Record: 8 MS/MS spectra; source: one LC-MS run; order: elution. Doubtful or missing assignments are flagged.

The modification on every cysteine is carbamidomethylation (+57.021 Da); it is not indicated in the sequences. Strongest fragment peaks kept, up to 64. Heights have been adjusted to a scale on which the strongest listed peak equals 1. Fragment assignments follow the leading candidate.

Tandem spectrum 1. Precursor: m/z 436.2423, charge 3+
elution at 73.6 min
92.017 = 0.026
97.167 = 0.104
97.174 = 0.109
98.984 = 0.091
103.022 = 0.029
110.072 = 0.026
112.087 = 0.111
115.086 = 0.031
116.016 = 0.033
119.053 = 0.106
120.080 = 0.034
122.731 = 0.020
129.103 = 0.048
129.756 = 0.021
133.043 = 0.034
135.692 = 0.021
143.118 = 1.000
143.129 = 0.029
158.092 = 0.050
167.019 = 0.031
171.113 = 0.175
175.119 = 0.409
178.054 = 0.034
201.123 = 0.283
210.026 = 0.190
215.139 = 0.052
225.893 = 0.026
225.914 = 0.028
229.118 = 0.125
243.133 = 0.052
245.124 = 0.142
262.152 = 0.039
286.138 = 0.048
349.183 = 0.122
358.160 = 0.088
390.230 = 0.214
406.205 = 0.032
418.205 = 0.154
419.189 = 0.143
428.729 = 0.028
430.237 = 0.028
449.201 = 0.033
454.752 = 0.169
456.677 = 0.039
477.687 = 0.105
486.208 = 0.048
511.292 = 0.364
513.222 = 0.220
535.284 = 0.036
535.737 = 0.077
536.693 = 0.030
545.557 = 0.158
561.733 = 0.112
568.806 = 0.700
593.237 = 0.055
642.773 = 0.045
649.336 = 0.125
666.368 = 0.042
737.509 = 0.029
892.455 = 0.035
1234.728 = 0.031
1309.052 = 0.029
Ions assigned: y1 at 175.119, y5 at 666.368, y6++ at 390.230, y7++ at 454.752, y8++ at 511.292, y9++ at 568.806, b2 at 171.113, b3 at 286.138, y1-NH3 at 158.092, y5-NH3 at 649.336, a2 at 143.118, prec-H2O+++ at 430.237, internal LD-CO at 201.123, internal IE-CO at 215.139, internal LD at 229.118, internal IE at 243.133, internal DIE at 358.160, imm(R-NH3) at 112.087
Proposed sequence: GLDIEIATYRR
Assignment confidence: secure, 99%
Molecular formula: C57H95N17O18
Termini: one end was not made by the enzyme

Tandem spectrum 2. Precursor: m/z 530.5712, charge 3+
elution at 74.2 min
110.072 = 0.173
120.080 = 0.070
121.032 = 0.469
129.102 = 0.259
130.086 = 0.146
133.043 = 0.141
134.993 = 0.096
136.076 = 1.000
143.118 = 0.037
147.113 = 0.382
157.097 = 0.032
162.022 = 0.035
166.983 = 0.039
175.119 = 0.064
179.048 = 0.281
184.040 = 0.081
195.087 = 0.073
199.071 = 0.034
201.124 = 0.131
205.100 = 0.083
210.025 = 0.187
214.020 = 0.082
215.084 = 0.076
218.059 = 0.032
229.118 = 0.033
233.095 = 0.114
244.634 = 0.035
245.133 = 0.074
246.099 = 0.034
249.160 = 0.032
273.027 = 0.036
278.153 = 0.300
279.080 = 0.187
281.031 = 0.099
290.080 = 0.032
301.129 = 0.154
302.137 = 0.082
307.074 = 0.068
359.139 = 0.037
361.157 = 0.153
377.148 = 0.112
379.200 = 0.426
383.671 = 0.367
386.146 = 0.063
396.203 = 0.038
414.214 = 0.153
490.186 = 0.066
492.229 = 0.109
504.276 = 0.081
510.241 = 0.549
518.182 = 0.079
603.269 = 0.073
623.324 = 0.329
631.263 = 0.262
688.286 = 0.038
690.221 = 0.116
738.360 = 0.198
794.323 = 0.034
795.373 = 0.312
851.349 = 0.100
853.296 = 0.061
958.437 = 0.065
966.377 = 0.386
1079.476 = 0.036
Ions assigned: y1 at 147.113, y2 at 278.153, y3 at 379.200, y4 at 510.241, y5 at 623.324, y7 at 795.373, y8 at 958.437, b3 at 414.214, b5 at 631.263, b6 at 794.323, b7 at 851.349, b8 at 966.377, y1-H2O at 129.102, y1-NH3 at 130.086, y4-H2O at 492.229, b3-H2O at 396.203, a2 at 249.160, a5 at 603.269, internal HG at 195.087, internal DI-CO at 201.124, internal MT-CO at 205.100, internal MT-H2O at 215.084, internal GC at 218.059, internal DI at 229.118, internal MT at 233.095, internal IM at 245.133, internal YH at 301.129, internal YHGC at 518.182, imm(H) at 110.072, imm(C(cam)) at 133.043, imm(Y) at 136.076
Proposed sequence: LYHGCYGDIMTMK as its M+1 isotope
Assignment confidence: secure, 99%
Molecular formula: C69H105N17O20S3
Protein's organism: Homo sapiens

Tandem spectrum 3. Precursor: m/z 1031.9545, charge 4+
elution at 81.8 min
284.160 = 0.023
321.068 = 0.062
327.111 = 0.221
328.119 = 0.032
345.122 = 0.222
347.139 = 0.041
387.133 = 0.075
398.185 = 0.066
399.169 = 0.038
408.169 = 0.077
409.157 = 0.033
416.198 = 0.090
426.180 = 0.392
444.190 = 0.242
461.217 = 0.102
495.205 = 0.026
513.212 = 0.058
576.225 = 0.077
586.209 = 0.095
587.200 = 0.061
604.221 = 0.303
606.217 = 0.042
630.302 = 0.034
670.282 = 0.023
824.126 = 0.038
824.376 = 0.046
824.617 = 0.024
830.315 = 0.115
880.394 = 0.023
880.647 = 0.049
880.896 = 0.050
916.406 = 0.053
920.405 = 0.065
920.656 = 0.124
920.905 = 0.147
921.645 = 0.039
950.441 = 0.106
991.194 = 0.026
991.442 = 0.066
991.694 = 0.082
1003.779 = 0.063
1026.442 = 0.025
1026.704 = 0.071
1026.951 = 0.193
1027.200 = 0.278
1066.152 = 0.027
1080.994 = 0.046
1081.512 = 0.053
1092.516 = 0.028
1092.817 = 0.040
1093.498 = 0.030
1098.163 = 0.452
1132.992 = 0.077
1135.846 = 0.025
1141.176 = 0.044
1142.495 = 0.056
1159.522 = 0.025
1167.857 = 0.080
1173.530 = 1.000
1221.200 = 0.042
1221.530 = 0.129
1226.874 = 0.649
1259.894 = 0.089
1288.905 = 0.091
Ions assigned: y5 at 630.302, y20++ at 1080.994, y26+++ at 950.441, y27+++ at 1003.779, y30+++ at 1098.163, y31+++ at 1141.176, y32+++ at 1173.530, y33+++ at 1226.874, y34+++ at 1259.894, y35+++ at 1288.905, y36++++ at 991.194, b3 at 345.122, b4 at 444.190, b5 at 604.221, b7 at 830.315, b9 at 1026.442, b3-H2O at 327.111, b4-H2O at 426.180, b5-H2O at 586.209, a4 at 416.198, a5 at 576.225, prec-H2O++++ at 1026.704, prec-NH3++++ at 1026.951, internal PSV at 284.160, internal SVC at 347.139, internal CPE at 387.133, internal PSVCPE at 670.282, y36++++ M+1 at 991.442, y36++++ M+2 at 991.694, prec-NH3++++ M+1 at 1027.200
Proposed sequence: CPSVCPEPVSCPSTSCRPLSCSPGSSASAICRPTCPR as its M+3 isotope
Assignment confidence: probable, 90%
Molecular formula: C163H269N53O58S7
Protein's organism: Homo sapiens

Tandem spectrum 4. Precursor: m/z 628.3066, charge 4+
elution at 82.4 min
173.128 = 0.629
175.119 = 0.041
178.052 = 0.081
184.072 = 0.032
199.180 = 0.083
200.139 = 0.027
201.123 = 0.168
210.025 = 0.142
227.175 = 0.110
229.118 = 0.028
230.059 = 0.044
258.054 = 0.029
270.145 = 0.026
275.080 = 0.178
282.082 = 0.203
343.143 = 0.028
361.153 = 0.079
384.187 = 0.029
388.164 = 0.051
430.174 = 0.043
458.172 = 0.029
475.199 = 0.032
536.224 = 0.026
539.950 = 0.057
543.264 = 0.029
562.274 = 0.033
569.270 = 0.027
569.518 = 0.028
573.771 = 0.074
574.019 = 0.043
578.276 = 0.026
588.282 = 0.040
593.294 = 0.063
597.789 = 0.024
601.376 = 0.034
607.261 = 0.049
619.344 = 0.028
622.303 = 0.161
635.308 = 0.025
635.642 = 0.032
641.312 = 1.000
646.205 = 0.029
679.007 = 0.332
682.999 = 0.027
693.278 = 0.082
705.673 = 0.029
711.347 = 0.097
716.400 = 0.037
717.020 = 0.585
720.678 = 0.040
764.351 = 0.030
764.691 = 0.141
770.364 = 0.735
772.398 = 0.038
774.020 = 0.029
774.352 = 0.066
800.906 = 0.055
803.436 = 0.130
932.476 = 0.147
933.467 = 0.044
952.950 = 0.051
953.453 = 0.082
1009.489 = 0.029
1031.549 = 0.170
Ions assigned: y1 at 175.119, y5 at 536.224, y6 at 607.261, y11++ at 562.274, y12++ at 597.789, y16+++ at 539.950, y17+++ at 593.294, y18+++ at 622.303, y19+++ at 641.312, y20+++ at 679.007, y21+++ at 717.020, y22+++ at 770.364, b2 at 201.123, b3 at 361.153, b4 at 475.199, b5 at 588.282, y15-NH3++ at 772.398, y16-NH3++ at 800.906, y19-NH3++ at 952.950, y20-NH3++ at 1009.489, b3-H2O at 343.143, b4-NH3 at 458.172, a2 at 173.128, internal CN at 275.080, internal LCN at 388.164, y19-NH3++ M+1 at 953.453
Proposed sequence: SLCNLGSCGPRIAVGGFRAGSCGR as its M+1 isotope
Assignment confidence: secure, 99%
Molecular formula: C101H169N37O32S3
Protein's organism: Homo sapiens

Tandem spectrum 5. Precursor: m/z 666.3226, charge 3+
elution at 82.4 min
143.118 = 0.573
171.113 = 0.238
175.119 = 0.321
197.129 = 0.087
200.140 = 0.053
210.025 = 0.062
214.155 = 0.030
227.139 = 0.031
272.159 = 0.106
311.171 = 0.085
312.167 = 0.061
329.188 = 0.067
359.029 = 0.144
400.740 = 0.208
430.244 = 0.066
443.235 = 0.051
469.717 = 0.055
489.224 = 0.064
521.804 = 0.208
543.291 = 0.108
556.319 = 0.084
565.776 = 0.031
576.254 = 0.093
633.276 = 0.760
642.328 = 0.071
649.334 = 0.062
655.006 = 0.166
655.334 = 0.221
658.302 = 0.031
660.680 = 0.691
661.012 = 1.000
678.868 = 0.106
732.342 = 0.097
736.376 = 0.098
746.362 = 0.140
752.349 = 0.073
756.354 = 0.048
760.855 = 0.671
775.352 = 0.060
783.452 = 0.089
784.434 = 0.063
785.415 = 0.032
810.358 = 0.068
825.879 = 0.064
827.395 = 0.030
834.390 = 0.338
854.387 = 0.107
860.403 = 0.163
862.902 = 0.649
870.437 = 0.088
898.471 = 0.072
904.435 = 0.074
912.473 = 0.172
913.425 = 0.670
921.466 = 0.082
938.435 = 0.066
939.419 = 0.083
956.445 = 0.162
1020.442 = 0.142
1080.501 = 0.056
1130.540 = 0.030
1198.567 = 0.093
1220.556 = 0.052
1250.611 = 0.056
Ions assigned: y1 at 175.119, y4 at 489.224, y5 at 576.254, y6 at 633.276, y7 at 746.362, y8 at 860.403, y9 at 1020.442, y11 at 1220.556, y13++ at 732.342, y14++ at 760.855, y17++ at 913.425, b2 at 171.113, b3 at 272.159, b4 at 329.188, b12 at 1250.611, b16++ at 834.390, b17++ at 862.902, y3-NH3 at 312.167, y14-NH3++ at 752.349, b4-H2O at 311.171, b16-NH3++ at 825.879, b17-NH3++ at 854.387, a2 at 143.118
Proposed sequence: GLTGFGSRSLCNLGSCGPR as its M+1 isotope
Assignment confidence: secure, 99%
Molecular formula: C81H134N28O27S2
Protein's organism: Homo sapiens

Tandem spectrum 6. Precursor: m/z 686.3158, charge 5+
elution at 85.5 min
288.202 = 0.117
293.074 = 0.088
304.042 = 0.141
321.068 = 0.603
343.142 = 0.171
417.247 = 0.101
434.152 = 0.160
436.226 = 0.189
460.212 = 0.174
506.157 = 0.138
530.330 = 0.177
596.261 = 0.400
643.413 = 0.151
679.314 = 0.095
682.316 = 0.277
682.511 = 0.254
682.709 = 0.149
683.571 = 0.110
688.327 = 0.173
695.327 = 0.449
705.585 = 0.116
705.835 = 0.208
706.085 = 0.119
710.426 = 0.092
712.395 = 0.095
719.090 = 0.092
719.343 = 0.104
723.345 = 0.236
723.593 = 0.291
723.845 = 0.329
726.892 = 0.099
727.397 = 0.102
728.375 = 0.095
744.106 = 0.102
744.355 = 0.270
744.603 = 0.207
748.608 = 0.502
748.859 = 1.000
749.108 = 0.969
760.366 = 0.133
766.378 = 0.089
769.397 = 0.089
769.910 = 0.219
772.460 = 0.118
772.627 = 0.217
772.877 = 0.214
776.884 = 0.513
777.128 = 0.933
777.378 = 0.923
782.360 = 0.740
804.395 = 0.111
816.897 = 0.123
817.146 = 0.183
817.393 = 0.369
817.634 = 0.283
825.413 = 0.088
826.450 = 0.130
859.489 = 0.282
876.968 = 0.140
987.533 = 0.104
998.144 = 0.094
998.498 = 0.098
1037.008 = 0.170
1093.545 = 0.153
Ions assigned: y4 at 436.226, y5 at 596.261, y6 at 695.327, y7 at 782.360, y8++ at 460.212, b2 at 321.068, b3 at 434.152, a2 at 293.074, prec-NH3^5 at 682.316, prec-NH3^5 M+1 at 682.511, prec-NH3^5 M+2 at 682.709
Proposed sequence: CCITAAPYRGISCYRGLTGGFGSHSVCGGFR as its M+3 isotope
Assignment confidence: uncertain, 60%

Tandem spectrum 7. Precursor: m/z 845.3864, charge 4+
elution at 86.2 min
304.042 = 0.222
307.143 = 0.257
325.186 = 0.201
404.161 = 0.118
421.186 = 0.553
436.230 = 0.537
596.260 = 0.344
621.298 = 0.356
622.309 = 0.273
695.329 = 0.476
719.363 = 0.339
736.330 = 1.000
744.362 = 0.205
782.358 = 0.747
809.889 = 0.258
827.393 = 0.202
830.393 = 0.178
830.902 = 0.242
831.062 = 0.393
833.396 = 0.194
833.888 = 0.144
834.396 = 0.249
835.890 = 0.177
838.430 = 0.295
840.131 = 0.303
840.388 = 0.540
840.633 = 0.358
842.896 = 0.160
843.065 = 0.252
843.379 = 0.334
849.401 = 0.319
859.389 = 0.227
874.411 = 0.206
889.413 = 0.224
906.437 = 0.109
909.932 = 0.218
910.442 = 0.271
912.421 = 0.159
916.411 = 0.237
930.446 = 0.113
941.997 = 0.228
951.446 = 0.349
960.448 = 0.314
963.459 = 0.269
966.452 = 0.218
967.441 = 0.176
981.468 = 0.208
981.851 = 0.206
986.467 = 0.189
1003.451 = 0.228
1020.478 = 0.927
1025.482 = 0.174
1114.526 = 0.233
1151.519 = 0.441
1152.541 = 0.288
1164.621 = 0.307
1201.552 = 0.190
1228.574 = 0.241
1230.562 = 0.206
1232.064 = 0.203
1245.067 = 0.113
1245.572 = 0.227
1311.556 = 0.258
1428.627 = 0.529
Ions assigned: y2 at 307.143, y3 at 421.186, y5 at 621.298, y6 at 736.330, y7 at 849.401, y8 at 963.459, y9 at 1020.478, y10 at 1151.519, y11 at 1311.556, b13++ at 744.362, b14++ at 809.889, b15++ at 874.411, b16++ at 909.932, b17++ at 960.448, y3-NH3 at 404.161, y9-NH3 at 1003.451, b3-NH3 at 325.186, b17-H2O++ at 951.446, b18-NH3++ at 1025.482, prec-H2O++++ at 840.633
Proposed sequence: VNKTDTKPVQMMNMEATFCMGNIDSINCK as its M+1 isotope
Assignment confidence: secure, 99%
Molecular formula: C138H229N39O47S6
Protein's organism: Homo sapiens

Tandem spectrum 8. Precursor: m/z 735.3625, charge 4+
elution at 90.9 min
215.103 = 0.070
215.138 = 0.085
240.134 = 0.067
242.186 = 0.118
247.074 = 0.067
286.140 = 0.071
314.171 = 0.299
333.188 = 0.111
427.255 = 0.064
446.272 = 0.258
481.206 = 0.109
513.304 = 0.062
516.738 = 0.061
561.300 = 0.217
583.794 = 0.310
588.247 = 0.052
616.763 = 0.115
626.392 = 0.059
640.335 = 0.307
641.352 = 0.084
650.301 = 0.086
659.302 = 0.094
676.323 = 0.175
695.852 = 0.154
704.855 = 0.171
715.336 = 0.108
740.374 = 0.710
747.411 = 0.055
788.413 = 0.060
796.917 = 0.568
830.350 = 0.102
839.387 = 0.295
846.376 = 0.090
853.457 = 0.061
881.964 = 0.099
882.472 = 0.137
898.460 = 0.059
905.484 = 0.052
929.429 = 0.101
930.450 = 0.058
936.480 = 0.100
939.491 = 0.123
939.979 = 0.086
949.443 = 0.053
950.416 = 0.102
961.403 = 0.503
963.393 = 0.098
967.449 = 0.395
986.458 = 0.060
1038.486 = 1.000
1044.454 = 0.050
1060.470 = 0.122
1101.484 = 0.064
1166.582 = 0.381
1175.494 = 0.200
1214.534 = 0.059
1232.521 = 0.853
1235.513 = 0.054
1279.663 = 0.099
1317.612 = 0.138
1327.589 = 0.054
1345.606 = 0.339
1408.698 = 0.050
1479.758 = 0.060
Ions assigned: y3 at 333.188, y4 at 446.272, y5 at 561.300, y6 at 676.323, y7 at 839.387, y8 at 967.449, y9 at 1038.486, y10 at 1166.582, y10++ at 583.794, y11 at 1279.663, y11++ at 640.335, y12 at 1408.698, y12++ at 704.855, y13 at 1479.758, y13++ at 740.374, y14++ at 796.917, y15++ at 853.457, y16++ at 881.964, y17++ at 939.491, b2 at 247.074, b7 at 846.376, b8 at 961.403, b8++ at 481.206, b9 at 1060.470, b10 at 1175.494, b10++ at 588.247, b11 at 1232.521, b11++ at 616.763, b12 at 1345.606, y6-NH3 at 659.302, y8-H2O at 949.443, y8-NH3 at 950.416, y12-H2O++ at 695.852, y14-NH3++ at 788.413, b12-H2O at 1327.589, a12 at 1317.612, internal DV at 215.103, internal IK at 242.186, internal DGI at 286.140, internal IAE at 314.171, internal IIAE at 427.255, y16++ M+1 at 882.472
Proposed sequence: MDNSRELDVDGIIAEIKAQYDDIASR as its M+1 isotope
Assignment confidence: secure, 99%
Molecular formula: C123H201N35O46S
Protein's organism: Homo sapiens

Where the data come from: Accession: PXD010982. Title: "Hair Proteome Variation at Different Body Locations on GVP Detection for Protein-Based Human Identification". Biological source: Homo sapiens. The digest was prepared with trypsin. Instrument: Q Exactive; fragmentation: HCD.